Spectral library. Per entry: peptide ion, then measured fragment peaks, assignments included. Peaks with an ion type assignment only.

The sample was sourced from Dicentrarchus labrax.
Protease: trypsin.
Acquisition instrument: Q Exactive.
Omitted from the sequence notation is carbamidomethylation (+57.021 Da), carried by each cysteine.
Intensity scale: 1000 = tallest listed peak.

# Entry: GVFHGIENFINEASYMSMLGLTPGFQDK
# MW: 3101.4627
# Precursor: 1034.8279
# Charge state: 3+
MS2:
215.139, int 19 internal LT
216.098, int 20 internal EN-28
219.080, int 37 internal MS
223.107, int 37 internal SY-28
226.082, int 56 internal EN-18
228.134, int 20 internal IN
234.124, int 18 internal NF-28
244.093, int 129 internal EN
251.102, int 33 internal SY
262.119, int 14 internal NF
262.140, int 47 y2
272.160, int 20 internal GLT
276.135, int 18 internal FQ
297.119, int 22 internal NEA-18
302.150, int 44 internal PGF
315.130, int 60 internal NEA
357.175, int 18 internal IEN
364.132, int 48 internal SYM-18
372.188, int 47 y3-18
373.171, int 54 y3-17
375.202, int 27 internal NFI
382.143, int 26 internal SYM
390.198, int 66 y3
391.161, int 28 internal ENF
402.161, int 15 internal NEAS
413.230, int 15 a4
430.208, int 84 internal PGFQ
441.224, int 26 b4
498.246, int 33 b5
501.246, int 15 b9(2+)
504.245, int 18 internal IENF
537.267, int 66 y4
545.235, int 140 internal PGFQD
583.336, int 18 a6
594.288, int 71 y5
611.329, int 51 b6
614.810, int 17 b11(2+)
673.329, int 70 y6-18
674.316, int 33 y6-17
679.330, int 54 b12(2+)
691.340, int 1000 y6
714.847, int 23 b13(2+)
740.371, int 47 b7
749.361, int 51 b14-18(2+)
758.365, int 20 b14(2+)
774.378, int 38 y7-18
792.388, int 324 y7
830.888, int 17 b15-18(2+)
831.391, int 24 b15-17(2+)
854.414, int 66 b8
887.463, int 16 y8-18
905.475, int 97 y8
944.481, int 33 y9-18
962.494, int 433 y9
973.486, int 30 a9
1001.484, int 143 b9
1057.571, int 13 y10-18
1075.579, int 161 y10
1097.547, int 14 b10-17
1114.567, int 175 b10
1206.619, int 51 y11
1228.610, int 44 b11
1275.642, int 17 y12-18
1293.651, int 99 y12
1357.654, int 66 b12
1424.690, int 44 y13
1428.690, int 81 b13
1497.712, int 77 b14-18
1515.719, int 60 b14
1587.757, int 15 y14
1660.774, int 17 b15-18
1674.783, int 15 y15
1678.782, int 25 b15
1809.828, int 16 b16
Match confidence: firm

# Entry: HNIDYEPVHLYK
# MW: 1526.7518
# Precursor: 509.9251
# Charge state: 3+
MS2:
110.072, int 1000 Imm-H
129.102, int 558 y1-18
130.087, int 173 y1-17
136.076, int 777 Imm-Y
147.113, int 277 y1
235.082, int 60 b2-17
252.109, int 193 b2
310.171, int 130 y2
334.187, int 146 internal PVH
347.182, int 96 b3-18
365.194, int 77 b3
423.259, int 63 y3
447.271, int 90 internal PVHL
480.220, int 516 b4
560.318, int 103 y4
643.283, int 250 b5
691.336, int 96 b11(2+)
756.441, int 226 y6
772.323, int 98 b6
Match confidence: firm

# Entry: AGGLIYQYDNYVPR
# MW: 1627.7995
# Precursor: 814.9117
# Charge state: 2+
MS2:
136.076, int 386 Imm-Y
175.119, int 302 y1
186.087, int 199 b3
228.134, int 152 internal GGL
271.176, int 630 a4
272.172, int 332 y2
284.196, int 100 internal GLI
299.171, int 580 b4
384.260, int 122 a5
412.255, int 146 b5
648.347, int 208 y5
926.437, int 400 y7
1054.494, int 378 y8
1217.556, int 1000 y9
1330.649, int 169 y10
Match confidence: good

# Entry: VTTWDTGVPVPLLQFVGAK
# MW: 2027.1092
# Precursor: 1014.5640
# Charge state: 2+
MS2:
147.113, int 17 y1
159.092, int 132 Imm-W
169.133, int 32 internal VP-28
183.113, int 43 b2-18
183.149, int 51 internal PL-28
185.092, int 26 internal TT-18
197.129, int 31 internal VP
201.124, int 29 b2
203.103, int 26 internal TT
211.144, int 69 internal PL
217.082, int 23 internal DT
242.150, int 21 internal LQ
258.145, int 60 y3-17
260.139, int 42 internal TW-28
270.124, int 17 internal TW-18
274.103, int 22 internal DTG
275.171, int 57 y3
284.161, int 105 b3-18
288.134, int 53 internal TW
302.113, int 45 internal WD
302.171, int 21 b3
324.228, int 59 internal PLL
357.213, int 22 y4-17
373.172, int 51 internal DTGV
374.240, int 52 y4
375.203, int 24 internal QFV
385.151, int 29 internal TWD-18
403.161, int 117 internal TWD
407.265, int 41 internal PVPL
452.287, int 89 internal PLLQ
460.183, int 17 internal WDTG
470.240, int 34 b4-18
504.209, int 65 internal TTWD
520.350, int 45 internal PVPLL
521.309, int 100 y5
599.355, int 79 internal PLLQF
603.278, int 29 b5
632.344, int 27 y6-17
648.408, int 59 internal PVPLLQ
649.365, int 79 y6
686.315, int 17 b6-18
698.423, int 102 internal PLLQFV
733.353, int 20 a7
743.336, int 78 b7-18
761.346, int 74 b7
762.450, int 70 y7
842.404, int 46 b8-18
860.415, int 30 b8
972.588, int 409 y9
1071.656, int 18 y10
1151.688, int 21 y11-17
1168.709, int 1000 y11
1267.781, int 46 y12
1324.805, int 89 y13
1425.846, int 62 y14
1540.872, int 51 y15
Match confidence: firm

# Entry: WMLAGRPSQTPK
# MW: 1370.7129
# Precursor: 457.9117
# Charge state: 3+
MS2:
101.071, int 101 Imm-Q
101.108, int 62 Imm-K
104.053, int 146 Imm-M
112.087, int 50 Imm-R-17
129.102, int 715 y1-18
130.086, int 210 y1-17
147.113, int 431 y1
159.092, int 1000 Imm-W
226.155, int 253 y2-18
244.166, int 856 y2
290.132, int 304 a2
345.212, int 110 y3
398.250, int 113 internal LAGR
471.262, int 236 y9(2+)
518.798, int 87 y10-18(2+)
527.803, int 488 y10(2+)
584.318, int 93 y11-18(2+)
593.324, int 468 y11(2+)
657.358, int 166 y6
853.451, int 43 y8-17
870.477, int 66 y8
924.482, int 67 y9-17
941.514, int 171 y9
1054.600, int 51 y10
Match confidence: firm

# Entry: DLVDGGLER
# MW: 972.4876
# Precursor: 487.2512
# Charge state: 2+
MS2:
72.081, int 348 Imm-V
84.045, int 17 Imm-E-18
86.097, int 355 Imm-L/I
88.040, int 37 a1
102.055, int 16 Imm-E
143.118, int 132 internal GL-28
158.092, int 12 y1-17
171.113, int 58 internal GL
175.119, int 116 y1
187.108, int 32 internal VD-28
201.123, int 1000 a2
215.103, int 21 internal VD
215.139, int 23 internal LE-28
228.135, int 15 internal GGL
229.118, int 446 b2
230.077, int 18 internal DGG
243.134, int 22 internal LE
287.136, int 17 y2-17
304.162, int 22 y2
328.186, int 19 b3
417.245, int 13 y3
474.267, int 24 y4
514.261, int 10 y5-17
531.288, int 311 y5
628.303, int 15 y6-18
629.289, int 12 y6-17
646.315, int 352 y6
745.383, int 142 y7
Match confidence: firm